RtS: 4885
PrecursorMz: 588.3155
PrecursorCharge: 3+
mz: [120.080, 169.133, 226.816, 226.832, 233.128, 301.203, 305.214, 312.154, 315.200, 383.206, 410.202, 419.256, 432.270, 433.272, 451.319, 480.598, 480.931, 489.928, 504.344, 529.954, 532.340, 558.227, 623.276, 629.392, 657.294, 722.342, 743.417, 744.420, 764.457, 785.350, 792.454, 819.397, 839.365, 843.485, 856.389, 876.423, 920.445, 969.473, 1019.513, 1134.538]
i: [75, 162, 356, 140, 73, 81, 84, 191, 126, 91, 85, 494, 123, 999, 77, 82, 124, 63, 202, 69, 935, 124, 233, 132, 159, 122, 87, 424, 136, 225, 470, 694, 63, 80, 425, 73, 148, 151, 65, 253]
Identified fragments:
y4	623.28
y5 +V	722.34
y6 +P	819.40
y6++	410.20
y7 +T	920.45
y8 +V	1019.51
y9 +D	1134.54
b1 +[+304.2071]-Q	433.27
b3 +PV	629.39
b4 +D	744.42
b5 +V	843.49
int. PVD	312.15
int. PVW	383.21
whole tag	305.21
Match: [+304.2071]-QPVDVTPVWMMR
Posterior probability: 99%
Mods: a TMTpro tag on the N-terminus; Formula: C73[13C]7H128N18[15N]2O20S2; Monoisotopic mass: 1761.9231 Da; Precursor mass error: +0.9 ppm; Observed mass: 1761.925 Da

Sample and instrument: Protease used: trypsin. MS used: Orbitrap Fusion Lumos.